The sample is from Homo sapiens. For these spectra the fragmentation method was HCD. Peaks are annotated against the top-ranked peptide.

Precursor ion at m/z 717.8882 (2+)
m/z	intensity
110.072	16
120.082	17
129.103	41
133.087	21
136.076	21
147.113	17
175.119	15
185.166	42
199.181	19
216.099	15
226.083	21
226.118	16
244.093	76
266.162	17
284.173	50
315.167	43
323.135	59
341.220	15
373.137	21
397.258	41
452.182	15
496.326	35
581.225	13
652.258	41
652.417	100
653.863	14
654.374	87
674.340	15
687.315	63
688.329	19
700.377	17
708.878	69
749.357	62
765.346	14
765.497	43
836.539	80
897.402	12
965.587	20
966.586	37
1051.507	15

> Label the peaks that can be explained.
ion	m/z
y(1) +K	147.113
y(2) +H	284.173
y(3) +L	397.258
y(4) +V	496.326
y(6) +GV	652.417
y(7) +L	765.497
y(8) +A	836.539
y(9) +E	965.587
y(1)-H2O	129.103
y(2)-H2O	266.162
b(3)-H2O	323.135
b(4)-H2O	452.182
b(5)-H2O	581.225
b(6)-H2O	652.258
b(7)-H2O	765.346
prec-H2O²⁺	708.878
internal-NE-CO	216.099
internal-NE-H2O	226.083
internal-NE	244.093
internal-ALGV	341.220
internal-NEE	373.137
H immonium	110.072

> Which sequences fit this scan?
EPNEEALGVVLHK (98%)